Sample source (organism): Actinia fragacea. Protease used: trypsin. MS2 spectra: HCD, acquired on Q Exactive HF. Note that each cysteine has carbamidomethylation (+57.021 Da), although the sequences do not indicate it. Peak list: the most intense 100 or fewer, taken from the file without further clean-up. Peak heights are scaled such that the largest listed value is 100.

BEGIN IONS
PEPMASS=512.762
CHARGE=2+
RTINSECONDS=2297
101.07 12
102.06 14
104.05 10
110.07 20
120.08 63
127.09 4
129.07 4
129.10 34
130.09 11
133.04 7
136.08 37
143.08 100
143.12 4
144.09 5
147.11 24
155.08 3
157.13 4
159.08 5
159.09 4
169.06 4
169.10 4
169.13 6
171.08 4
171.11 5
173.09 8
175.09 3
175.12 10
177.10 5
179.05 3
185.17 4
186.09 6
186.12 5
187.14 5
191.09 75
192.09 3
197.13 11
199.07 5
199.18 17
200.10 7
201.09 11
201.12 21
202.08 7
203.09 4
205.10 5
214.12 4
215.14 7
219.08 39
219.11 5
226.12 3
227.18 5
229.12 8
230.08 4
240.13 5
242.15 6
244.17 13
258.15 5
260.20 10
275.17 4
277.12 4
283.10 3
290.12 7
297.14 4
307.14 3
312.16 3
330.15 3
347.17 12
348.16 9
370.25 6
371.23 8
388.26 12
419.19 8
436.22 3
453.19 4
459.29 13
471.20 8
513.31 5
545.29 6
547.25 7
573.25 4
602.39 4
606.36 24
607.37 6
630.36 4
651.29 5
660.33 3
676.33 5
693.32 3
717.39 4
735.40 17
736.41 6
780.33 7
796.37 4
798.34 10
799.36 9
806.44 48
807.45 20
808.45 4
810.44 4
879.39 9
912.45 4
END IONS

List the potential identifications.
#1 SMAEFAQLK (99%)

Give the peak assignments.
y1	147.11
y2	260.20
y3	388.26
y4	459.29
y5	606.36
y6	735.40
y7	806.44
b2	219.08
b3	290.12
y1-H2O	129.10
y1-NH3	130.09
y3-H2O	370.25
y3-NH3	371.23
y6-H2O	717.39
a2	191.09
internal-AEF-H2O	330.15
internal-FAQ	347.17
internal-AEF	348.16
internal-AEFA	419.19
imm(Q)	101.07
imm(E)	102.06
imm(M)	104.05
imm(F)	120.08
a2 M+1	192.09
y5 M+1	607.37
y6 M+1	736.41
y7 M+1	807.45
y7 M+2	808.45

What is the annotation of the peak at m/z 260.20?
The ion at m/z 260.20 is y2, corresponding to the last 2 residues (LK), charge 1+.

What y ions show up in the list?
y1, y2, y3, y4, y5, y6 and y7.

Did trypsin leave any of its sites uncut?
It has none.